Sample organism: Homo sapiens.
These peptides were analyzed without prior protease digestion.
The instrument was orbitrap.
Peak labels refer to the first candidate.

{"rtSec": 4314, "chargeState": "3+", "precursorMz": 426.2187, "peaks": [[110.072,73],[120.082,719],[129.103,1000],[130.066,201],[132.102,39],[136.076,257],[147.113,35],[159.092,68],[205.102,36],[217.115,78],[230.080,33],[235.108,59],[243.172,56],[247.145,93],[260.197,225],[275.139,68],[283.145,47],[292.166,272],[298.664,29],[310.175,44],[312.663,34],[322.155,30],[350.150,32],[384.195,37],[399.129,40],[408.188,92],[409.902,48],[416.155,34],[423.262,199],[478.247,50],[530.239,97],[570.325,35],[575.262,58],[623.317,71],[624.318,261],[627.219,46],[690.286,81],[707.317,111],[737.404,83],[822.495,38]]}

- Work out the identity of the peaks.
  120.082: immonium F, 132.102: y1, 136.076: immonium Y, 159.092: immonium W, 230.080: internal ND, 243.172: y2-17, 260.197: y2, 275.139: b2-17, 292.166: b2, 322.155: internal YW-28, 350.150: internal YW, 416.155: internal WND, 423.262: y3, 478.247: b3, 570.325: y4, 575.262: b4-17, 690.286: b5-17, 707.317: b5

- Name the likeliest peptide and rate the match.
  * KYWNDFYKI (confidence 99%)

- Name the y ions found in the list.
  y1, y2, y3 and y4.

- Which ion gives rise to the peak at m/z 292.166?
  m/z 292.166 is b2: the first 2 residues (KY), charge 1+.

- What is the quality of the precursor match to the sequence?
  The calculated m/z equals 426.2169; accordingly, the error equals +4.3 ppm.